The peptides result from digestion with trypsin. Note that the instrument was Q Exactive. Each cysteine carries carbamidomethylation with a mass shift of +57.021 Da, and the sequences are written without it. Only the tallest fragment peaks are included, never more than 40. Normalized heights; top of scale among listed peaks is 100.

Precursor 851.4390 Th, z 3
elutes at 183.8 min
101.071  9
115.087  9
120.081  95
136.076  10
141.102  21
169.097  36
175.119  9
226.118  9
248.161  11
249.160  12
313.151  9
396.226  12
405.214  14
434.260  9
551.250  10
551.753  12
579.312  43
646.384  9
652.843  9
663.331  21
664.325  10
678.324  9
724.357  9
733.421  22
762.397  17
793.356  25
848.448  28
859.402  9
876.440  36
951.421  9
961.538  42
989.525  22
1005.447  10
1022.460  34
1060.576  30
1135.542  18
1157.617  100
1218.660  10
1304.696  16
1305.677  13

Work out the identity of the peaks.
248.161 is y2+, 434.260 is y4+, 663.331 is y6+, 762.397 is y7+, 876.440 is y8+, 989.525 is y9+, 1060.576 is y10+, 1157.617 is y11+, 579.312 is y11++, 1304.696 is y12+, 652.843 is y12++, 405.214 is b3+, 793.356 is b6+, 951.421 is b8+, 1022.460 is b9+, 1135.542 is b10+, 1005.447 is b9-NH3+, 249.160 is a2+, 141.102 is PA-CO internal, 169.097 is PA internal, 396.226 is PAIN internal, 101.071 is immonium Q, 120.081 is immonium F, 136.076 is immonium Y

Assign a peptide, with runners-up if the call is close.
LYQMQETGALLFPAINVNDSVTK 99%